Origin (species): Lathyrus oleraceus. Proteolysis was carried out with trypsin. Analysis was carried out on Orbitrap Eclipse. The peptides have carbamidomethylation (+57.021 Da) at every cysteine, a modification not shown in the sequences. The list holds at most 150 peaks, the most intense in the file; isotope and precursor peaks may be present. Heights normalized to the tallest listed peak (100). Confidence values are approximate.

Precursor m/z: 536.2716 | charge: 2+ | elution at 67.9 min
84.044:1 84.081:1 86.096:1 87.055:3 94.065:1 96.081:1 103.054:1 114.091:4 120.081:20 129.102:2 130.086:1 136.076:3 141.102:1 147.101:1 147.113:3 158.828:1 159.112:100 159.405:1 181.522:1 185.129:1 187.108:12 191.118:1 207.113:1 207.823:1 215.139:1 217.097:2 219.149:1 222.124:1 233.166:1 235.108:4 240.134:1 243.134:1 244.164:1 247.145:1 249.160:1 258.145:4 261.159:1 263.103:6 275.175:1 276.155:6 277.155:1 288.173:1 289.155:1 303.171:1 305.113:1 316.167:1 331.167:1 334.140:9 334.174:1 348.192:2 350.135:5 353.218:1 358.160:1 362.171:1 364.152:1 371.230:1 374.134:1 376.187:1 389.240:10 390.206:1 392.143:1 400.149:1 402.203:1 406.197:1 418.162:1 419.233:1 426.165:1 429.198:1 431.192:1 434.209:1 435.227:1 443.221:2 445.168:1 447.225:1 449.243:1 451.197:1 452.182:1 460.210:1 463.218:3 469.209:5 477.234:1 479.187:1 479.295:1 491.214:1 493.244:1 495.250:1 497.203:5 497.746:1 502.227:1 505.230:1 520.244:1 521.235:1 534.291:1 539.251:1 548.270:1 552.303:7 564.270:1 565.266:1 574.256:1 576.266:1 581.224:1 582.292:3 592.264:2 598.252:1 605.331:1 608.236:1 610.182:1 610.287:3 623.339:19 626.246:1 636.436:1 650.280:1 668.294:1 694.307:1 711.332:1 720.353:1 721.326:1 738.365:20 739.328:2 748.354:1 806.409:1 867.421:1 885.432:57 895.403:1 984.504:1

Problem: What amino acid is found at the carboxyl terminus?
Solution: K, that is, lysine.

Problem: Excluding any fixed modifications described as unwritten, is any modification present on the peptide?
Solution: No, nothing to report.

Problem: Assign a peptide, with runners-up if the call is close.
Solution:
1. SVFDAYLEK [confident, 99%]

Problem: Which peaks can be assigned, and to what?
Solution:
- 147.113: y1+
- 276.155: y2+
- 389.240: y3+
- 552.303: y4+
- 623.339: y5+
- 738.365: y6+
- 885.432: y7+
- 443.221: y7++
- 984.504: y8+
- 187.108: b2+
- 334.174: b3+
- 520.244: b5+
- 129.102: y1-H2O+
- 130.086: y1-NH3+
- 258.145: y2-H2O+
- 371.230: y3-H2O+
- 534.291: y4-H2O+
- 605.331: y5-H2O+
- 303.171: y5-H2O++
- 720.353: y6-H2O+
- 867.421: y7-H2O+
- 316.167: b3-H2O+
- 431.192: b4-H2O+
- 502.227: b5-H2O+
- 159.112: a2+
- 207.113: int. AY-CO
- 215.139: int. LE-CO
- 219.149: int. VF-CO
- 235.108: int. AY
- 243.134: int. LE
- 247.145: int. VF
- 249.160: int. YL-CO
- 263.103: int. FD
- 277.155: int. YL
- 334.140: int. FDA
- 348.192: int. AYL
- 350.135: int. DAY
- 362.171: int. VFD
- 406.197: int. YLE
- 463.218: int. DAYL
- 477.234: int. AYLE
- 497.203: int. FDAY
- 84.044: immonium E-H2O
- 84.081: immonium K-NH3
- 86.096: immonium L/I
- 120.081: immonium F
- 136.076: immonium Y

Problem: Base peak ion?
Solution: m/z 159.112 is a2+: the first 2 residues (SV), charge 1+, minus CO.